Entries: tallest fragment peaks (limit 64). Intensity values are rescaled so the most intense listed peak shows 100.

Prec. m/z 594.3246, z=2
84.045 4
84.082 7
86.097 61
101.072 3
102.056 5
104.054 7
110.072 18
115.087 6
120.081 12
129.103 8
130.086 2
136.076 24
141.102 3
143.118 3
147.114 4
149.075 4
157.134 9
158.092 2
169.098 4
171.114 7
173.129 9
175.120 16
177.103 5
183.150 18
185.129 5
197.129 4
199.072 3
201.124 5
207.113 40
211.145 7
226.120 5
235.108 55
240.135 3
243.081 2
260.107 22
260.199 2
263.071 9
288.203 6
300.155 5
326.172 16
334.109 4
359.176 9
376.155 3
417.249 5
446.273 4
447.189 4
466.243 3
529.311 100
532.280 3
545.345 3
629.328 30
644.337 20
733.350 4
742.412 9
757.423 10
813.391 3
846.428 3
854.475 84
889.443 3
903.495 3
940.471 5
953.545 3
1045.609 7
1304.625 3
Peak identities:
175.120 → y1+
529.311 → y5+
644.337 → y6+
757.423 → y7+
854.475 → y8+
953.545 → y9+
235.108 → b2+
158.092 → y1-NH3+
207.113 → a2+
143.118 → int(LG-CO)
171.114 → int(LG)
173.129 → int(SL-CO)
183.150 → int(PL-CO)
197.129 → int(VP)
201.124 → int(SL)
211.145 → int(PL)
326.172 → int(PLD)
86.097 → immonium L/I
136.076 → immonium Y
What it could be:
#1 AYVPLDPSLGR 98%
Modified residues: none
Formula: C54H86N14O16
Precursor mass error: +0.0 ppm
Share of listed intensity explained: 64%
Bond coverage: 6 of 10
Precursor neutral mass: 1186.635 Da

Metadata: The sample analysed here came from Streptomyces rimosus subsp. rimosus. Sample details: material: cells. The peptides result from digestion with trypsin. Run on Q Exactive HF. Fragment m/z values are singly charged equivalents where a charge could be assigned, and as recorded otherwise.